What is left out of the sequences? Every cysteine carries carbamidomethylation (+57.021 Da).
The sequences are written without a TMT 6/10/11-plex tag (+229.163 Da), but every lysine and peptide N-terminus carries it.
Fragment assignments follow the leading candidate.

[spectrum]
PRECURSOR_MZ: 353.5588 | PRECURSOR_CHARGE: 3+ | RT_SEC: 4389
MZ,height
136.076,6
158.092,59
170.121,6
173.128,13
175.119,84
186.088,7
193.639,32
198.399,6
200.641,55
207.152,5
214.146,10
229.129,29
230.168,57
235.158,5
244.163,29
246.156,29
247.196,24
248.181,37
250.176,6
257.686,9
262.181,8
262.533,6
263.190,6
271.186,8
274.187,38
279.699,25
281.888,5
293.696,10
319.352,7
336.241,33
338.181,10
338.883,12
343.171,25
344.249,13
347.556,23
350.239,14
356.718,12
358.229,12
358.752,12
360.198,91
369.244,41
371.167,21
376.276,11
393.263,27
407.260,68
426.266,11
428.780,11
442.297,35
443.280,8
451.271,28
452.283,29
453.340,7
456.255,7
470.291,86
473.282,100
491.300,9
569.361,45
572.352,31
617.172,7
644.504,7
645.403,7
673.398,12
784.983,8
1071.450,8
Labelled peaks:
- 158.092: y1-NH3
- 175.119: y1
- 186.088: internal-NA
- 193.639: b1++
- 229.129: y2-NH3
- 230.168: intact tag
- 235.158: b2-H2O++
- 244.163: b2++
- 246.156: y2
- 293.696: b3++
- 343.171: y3-NH3
- 347.556: precursor-H2O+++
- 350.239: b4++
- 360.198: y3
- 407.260: b5++
- 456.255: y4-NH3
- 470.291: b2-NH3
- 473.282: y4
- 569.361: b3-NH3
- 572.352: y5
- 673.398: y6
Best candidate: RTVLNAR
Reliability: very high
Mods: only the fixed ones | Calculated monoisotopic mass: 1057.6559 Da | Precursor mass error: -1.3 ppm | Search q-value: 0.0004 | From protein: Vacuolar ATPase assembly protein VMA22 (VMA22, Q96NT0) | Protein positions: 28-34 | Precursor neutral mass: 1057.655 Da | Order not shown by the fragments: none

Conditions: In terms of species, the sample is from Homo sapiens. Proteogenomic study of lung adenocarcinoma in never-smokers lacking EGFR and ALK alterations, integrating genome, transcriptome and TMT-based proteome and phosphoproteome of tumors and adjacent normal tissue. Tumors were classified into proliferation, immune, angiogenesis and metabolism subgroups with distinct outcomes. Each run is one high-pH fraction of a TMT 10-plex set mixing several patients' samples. Sample details: material: lung tissue; clinical group: never-smoker lung adenocarcinoma without EGFR or ALK alteration; extract: tryptic peptides, high-pH reversed-phase fraction, global proteome; fraction: 24. Protease for the digest: trypsin. Fragmentation by HCD; spectra measured on Q Exactive.